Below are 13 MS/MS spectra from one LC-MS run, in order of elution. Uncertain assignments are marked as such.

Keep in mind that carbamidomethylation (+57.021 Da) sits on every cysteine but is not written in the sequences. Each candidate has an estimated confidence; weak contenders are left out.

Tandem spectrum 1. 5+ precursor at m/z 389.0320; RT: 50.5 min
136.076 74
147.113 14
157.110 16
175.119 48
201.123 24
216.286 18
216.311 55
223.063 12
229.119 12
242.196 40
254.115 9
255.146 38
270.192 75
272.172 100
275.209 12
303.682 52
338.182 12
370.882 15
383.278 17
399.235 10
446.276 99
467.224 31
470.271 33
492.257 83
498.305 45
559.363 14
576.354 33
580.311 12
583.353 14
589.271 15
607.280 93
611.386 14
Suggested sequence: RLLDIKPSSNLQGMIKK (fairly high)
Intensity explained: 22%
Backbone bonds with an ion: 7 of 16
Marked peaks: y1 147.113, a2 242.196, b2 270.192, y2 275.209, b3 383.278, b4 498.305, y5 576.354, b5 611.386

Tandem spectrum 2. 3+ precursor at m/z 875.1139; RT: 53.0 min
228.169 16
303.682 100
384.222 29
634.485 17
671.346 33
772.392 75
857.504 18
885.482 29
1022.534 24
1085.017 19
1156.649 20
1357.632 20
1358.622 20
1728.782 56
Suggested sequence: VKNIGNAVVGANEDGYHLTGVNPER (fairly high)
Intensity explained: 63%
Backbone bonds with an ion: 8 of 24
Marked peaks: b2 228.169, int. NAVV 384.222, y6 671.346, y7 772.392, y8 885.482, y9 1022.534, y21++ 1085.017, y12 1357.632, y16 1728.782

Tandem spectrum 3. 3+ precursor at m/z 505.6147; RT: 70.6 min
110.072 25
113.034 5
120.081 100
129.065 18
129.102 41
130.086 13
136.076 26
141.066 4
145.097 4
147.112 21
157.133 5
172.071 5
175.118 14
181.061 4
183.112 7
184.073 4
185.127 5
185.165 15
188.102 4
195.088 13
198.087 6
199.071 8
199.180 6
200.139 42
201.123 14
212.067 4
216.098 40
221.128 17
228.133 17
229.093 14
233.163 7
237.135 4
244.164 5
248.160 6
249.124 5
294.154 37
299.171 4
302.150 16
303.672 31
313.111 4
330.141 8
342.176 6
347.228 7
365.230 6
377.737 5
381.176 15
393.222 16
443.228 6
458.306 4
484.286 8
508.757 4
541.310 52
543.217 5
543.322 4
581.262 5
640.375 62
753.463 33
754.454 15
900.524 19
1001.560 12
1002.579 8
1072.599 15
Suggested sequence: TNNIATFIVGHVTK (high)
Intensity explained: 76%
Backbone bonds with an ion: 12 of 13
Marked peaks: Imm-H 110.072, Imm-F 120.081, y1-H2O 129.102, y1-NH3 130.086, y1 147.112, int. IA-CO 157.133, int. VT-H2O 183.112, int. IA 185.127, a2 188.102, int. GH 195.088, b2-H2O 198.087, b2-NH3 199.071, int. NI-CO 200.139, int. VT 201.123, b2 216.098, int. TF-CO 221.128, int. NI 228.133, int. NN 229.093, int. HV 237.135, y2 248.160, int. TF 249.124, int. VGH 294.154, int. NIA 299.171, a3 302.150, b3-NH3 313.111, b3 330.141, int. NNI 342.176, y3 347.228, int. VGHV 393.222, b4 443.228, y4 484.286, y5 541.310, y6 640.375, y7 753.463, y8 900.524, y9 1001.560, y10 1072.599

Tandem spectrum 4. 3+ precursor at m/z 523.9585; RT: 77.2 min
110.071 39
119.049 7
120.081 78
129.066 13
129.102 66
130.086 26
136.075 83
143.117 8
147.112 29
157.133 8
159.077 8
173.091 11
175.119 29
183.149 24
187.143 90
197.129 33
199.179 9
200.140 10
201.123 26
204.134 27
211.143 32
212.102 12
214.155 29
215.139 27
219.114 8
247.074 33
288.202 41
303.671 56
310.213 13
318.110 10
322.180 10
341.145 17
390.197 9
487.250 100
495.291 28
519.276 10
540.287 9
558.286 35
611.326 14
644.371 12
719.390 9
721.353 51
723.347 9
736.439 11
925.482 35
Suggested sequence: QIPLVNAIYAPNEK (fairly high)
Intensity explained: 40%
Backbone bonds with an ion: 6 of 13
Marked peaks: y1-H2O 129.102, y1-NH3 130.086, Imm-Y 136.075, y1 147.112, a2 214.155, int. PLV 310.213, int. PNE 341.145, y3 390.197, y4 487.250, int. PLVNA 495.291, y5 558.286, y6 721.353, b7 736.439

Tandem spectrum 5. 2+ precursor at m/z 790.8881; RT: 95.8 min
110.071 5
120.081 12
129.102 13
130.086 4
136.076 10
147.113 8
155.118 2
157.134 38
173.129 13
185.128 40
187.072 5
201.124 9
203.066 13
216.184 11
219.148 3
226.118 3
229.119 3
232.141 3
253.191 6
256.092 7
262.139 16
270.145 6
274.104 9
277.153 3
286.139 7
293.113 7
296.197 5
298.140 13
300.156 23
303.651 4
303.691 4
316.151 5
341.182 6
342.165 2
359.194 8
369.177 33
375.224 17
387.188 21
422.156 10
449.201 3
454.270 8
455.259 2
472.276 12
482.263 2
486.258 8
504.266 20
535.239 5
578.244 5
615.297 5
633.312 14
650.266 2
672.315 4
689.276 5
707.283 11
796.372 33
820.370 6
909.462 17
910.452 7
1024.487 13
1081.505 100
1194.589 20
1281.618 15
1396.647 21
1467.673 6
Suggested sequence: LADSIGDIYEELDK (high)
Intensity explained: 83%
Backbone bonds with an ion: 13 of 13
Marked peaks: y1-H2O 129.102, y1-NH3 130.086, Imm-Y 136.076, y1 147.113, a2 157.134, int. SI-CO 173.129, b2 185.128, int. AD 187.072, int. SI 201.124, int. DS 203.066, int. DI 229.119, int. ADS-H2O 256.092, y2 262.139, int. ADS 274.104, int. IY 277.153, int. IGD 286.139, int. YE 293.113, int. DSI-H2O 298.140, b3 300.156, int. DSI 316.151, a4 359.194, b4-H2O 369.177, y3 375.224, b4 387.188, int. YEE 422.156, int. GDIY 449.201, b5-H2O 482.263, y4-H2O 486.258, y4 504.266, int. IYEE 535.239, y5-H2O 615.297, y5 633.312, b7 672.315, y6 796.372, y7 909.462, y8 1024.487, y9 1081.505, y10 1194.589, y11 1281.618, y12 1396.647, y13 1467.673

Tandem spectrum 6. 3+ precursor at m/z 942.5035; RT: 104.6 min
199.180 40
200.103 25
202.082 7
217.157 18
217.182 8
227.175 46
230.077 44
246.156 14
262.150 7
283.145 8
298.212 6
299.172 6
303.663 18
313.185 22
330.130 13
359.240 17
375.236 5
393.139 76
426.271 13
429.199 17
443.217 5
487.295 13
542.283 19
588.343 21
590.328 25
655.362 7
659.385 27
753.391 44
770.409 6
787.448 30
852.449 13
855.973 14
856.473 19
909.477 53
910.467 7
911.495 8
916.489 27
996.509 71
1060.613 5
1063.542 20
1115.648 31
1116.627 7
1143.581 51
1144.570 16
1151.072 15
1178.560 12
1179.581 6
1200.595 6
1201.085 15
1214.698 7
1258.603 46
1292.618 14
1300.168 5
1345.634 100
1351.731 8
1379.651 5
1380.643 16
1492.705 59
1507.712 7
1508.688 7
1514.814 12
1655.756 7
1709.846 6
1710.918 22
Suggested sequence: ILAQVTDDMQPVYHVAQGISQSALIK (fairly high)
Intensity explained: 18%
Backbone bonds with an ion: 8 of 25
Marked peaks: a2 199.180, b2 227.175, b3 298.212, b4 426.271, y16++ 855.973, y16++ M+1 856.473, y17-NH3++ 911.495, y11 1115.648, y21++ 1151.072, y22++ 1200.595, y12 1214.698, y24++ 1300.168, y14 1514.814, y16 1710.918

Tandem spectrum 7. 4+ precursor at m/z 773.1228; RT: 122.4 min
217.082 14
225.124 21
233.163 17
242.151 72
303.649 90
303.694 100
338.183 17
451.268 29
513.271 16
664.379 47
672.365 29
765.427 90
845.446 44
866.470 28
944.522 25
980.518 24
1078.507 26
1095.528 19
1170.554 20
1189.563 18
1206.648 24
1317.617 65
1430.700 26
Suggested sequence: LQMDLLGHDFFIYTDANDNTTNVLYR (fairly high)
Intensity explained: 56%
Backbone bonds with an ion: 10 of 25
Marked peaks: int. TD 217.082, b2-NH3 225.124, b2 242.151, y2 338.183, y3 451.268, y5 664.379, y6 765.427, y7 866.470, y8 980.518, y9-NH3 1078.507, b10 1170.554, b11 1317.617, b12 1430.700

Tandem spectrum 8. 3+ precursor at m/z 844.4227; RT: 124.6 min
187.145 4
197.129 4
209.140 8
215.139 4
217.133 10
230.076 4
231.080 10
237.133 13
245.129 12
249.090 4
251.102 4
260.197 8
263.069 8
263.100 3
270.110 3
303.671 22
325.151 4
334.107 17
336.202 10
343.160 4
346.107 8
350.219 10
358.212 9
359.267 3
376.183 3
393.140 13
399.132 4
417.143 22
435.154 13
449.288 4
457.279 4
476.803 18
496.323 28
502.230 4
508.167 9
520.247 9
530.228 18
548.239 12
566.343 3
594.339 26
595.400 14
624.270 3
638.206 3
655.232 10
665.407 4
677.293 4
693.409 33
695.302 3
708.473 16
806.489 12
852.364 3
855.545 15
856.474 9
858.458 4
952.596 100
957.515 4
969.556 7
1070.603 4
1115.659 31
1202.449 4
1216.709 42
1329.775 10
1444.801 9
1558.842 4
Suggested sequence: ADM(+15.99)TLFDYNDLTYPFIVHVIK (high)
Intensity explained: 81%
Backbone bonds with an ion: 14 of 20
Marked peaks: int. TL-CO 187.145, int. TL-H2O 197.129, int. VH-CO 209.140, int. TL 215.139, int. PF-CO 217.133, int. ND 230.076, int. M(+15.99)T-H2O 231.080, int. VH 237.133, int. PF 245.129, int. M(+15.99)T 249.090, y2 260.197, int. DM(+15.99) 263.069, int. FD 263.100, b3-CH4SO 270.110, b3 334.107, int. VHV 336.202, int. NDL 343.160, int. IVH 350.219, int. PFI 358.212, y3 359.267, int. LFD 376.183, int. DYN 393.140, b4-H2O 417.143, b4 435.154, int. IVHV 449.288, int. PFIV 457.279, y8++ 476.803, y4 496.323, int. DYND 508.167, a5 520.247, b5-H2O 530.228, b5 548.239, int. PFIVH 594.339, y5 595.400, y11++ 665.407, b6-H2O 677.293, int. PFIVHV 693.409, b6 695.302, y6 708.473, y7 855.545, y8 952.596, y9 1115.659, y10 1216.709

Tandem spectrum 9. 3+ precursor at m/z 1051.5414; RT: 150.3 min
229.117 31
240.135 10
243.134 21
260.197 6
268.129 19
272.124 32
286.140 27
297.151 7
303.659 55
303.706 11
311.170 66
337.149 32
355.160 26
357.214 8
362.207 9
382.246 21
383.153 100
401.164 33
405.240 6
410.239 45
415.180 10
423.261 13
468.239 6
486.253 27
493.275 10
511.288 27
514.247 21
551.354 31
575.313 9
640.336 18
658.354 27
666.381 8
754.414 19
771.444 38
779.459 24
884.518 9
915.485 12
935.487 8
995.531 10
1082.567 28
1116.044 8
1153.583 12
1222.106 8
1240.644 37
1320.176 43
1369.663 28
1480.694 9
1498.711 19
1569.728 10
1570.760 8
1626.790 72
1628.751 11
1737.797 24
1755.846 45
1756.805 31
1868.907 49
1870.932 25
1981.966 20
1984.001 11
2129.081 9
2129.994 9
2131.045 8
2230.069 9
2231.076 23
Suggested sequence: EVGDLPVNVTFIIEGAEESASTDLDKYLK (fairly high)
Intensity explained: 70%
Backbone bonds with an ion: 21 of 28
Marked peaks: b2 229.117, int. IE 243.134, y2 260.197, b3-H2O 268.129, int. VGD 272.124, b3 286.140, int. PVN 311.170, int. LDK 357.214, int. TFI 362.207, b4-H2O 383.153, b4 401.164, int. PVNV 410.239, y3 423.261, a5 486.253, int. PVNVT 511.288, b5 514.247, y4 551.354, int. PVNVTF 658.354, y5 666.381, y6 779.459, y8 995.531, y9 1082.567, b11-H2O 1153.583, y22++ 1222.106, y11 1240.644, y24++ 1320.176, y12 1369.663, y13-H2O 1480.694, y13 1498.711, y15 1626.790, y16-H2O 1737.797, y16 1755.846, y17 1868.907, y18 1981.966, y19 2129.081, y20 2230.069, y20 M+1 2231.076

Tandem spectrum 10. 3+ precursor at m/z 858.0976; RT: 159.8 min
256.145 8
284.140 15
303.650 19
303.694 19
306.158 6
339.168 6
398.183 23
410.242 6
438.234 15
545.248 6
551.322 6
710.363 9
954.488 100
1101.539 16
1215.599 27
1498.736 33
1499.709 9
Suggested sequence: QAVGVLFMVEPWNFPFYQIMR (fairly high)
Intensity explained: 84%
Backbone bonds with an ion: 6 of 20
Marked peaks: int. PW-CO 256.145, int. PW 284.140, y2 306.158, b4-NH3 339.168, int. PWN 398.183, b5-NH3 438.234, int. PWNF 545.248, b6-NH3 551.322, y5 710.363, y7 954.488, y8 1101.539, y9 1215.599, y11 1498.736

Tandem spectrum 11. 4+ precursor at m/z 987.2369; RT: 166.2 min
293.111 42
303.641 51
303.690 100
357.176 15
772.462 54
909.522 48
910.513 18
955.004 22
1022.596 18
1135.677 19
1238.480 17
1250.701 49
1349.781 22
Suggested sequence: YEEAMQELDEFIDQALLNNMAQVDIIHGIGTGVIR (low)
Marked peaks: b2 293.111, int. IDQ 357.176, y8 772.462, y9 909.522, y10 1022.596, y11 1135.677, b10 1238.480, y12 1250.701, y13 1349.781

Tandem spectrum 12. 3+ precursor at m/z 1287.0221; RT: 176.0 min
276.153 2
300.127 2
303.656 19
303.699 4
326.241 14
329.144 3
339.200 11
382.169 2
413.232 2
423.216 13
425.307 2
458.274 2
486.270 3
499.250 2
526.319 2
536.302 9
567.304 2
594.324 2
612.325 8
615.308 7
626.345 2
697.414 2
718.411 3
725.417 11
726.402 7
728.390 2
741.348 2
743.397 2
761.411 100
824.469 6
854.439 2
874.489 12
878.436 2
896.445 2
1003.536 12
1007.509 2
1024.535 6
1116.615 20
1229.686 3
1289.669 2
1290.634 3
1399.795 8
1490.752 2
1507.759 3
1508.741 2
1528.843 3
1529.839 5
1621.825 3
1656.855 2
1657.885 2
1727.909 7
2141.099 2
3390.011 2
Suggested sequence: VILVGDGAVGSSYAFALVNQGIAQELGIIEIPQLFEK (fairly high)
Intensity explained: 71%
Backbone bonds with an ion: 16 of 36
Marked peaks: y2 276.153, int. NQG 300.127, b3 326.241, int. AQE 329.144, int. IPQ 339.200, int. YAF 382.169, int. ELGI 413.232, y3 423.216, b4 425.307, y4 536.302, int. PQLFE 615.308, a8 697.414, b8 725.417, y6-H2O 743.397, y6 761.411, b9 824.469, y7 874.489, y8 1003.536, y9 1116.615, y10 1229.686, b14 1289.669, y12 1399.795, b16 1507.759, y13 1528.843

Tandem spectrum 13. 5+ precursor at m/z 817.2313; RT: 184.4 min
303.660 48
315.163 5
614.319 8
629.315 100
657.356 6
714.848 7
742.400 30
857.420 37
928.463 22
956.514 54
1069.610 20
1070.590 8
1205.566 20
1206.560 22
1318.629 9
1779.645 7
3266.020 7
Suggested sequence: GVQKPEFGLILGSGLGELAEEIENALVLNYADIPNWGR (low)
Marked peaks: y5++ 315.163, y5 629.315, int. PEFGLI 657.356, y6 742.400, y7 857.420, y8 928.463, b9 956.514, b10 1069.610, y10 1205.566, y10 M+1 1206.560, y11 1318.629

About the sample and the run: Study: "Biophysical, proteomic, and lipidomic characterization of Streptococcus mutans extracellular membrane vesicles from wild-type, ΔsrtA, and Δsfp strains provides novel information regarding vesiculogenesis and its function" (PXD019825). organism=Streptococcus mutans serotype C. Sample conditions: material: cytoplasmic membrane; medium: Terleckyj defined medium; genotype: wild type. Digestion enzyme: trypsin. Analysis was carried out on Q Exactive HF.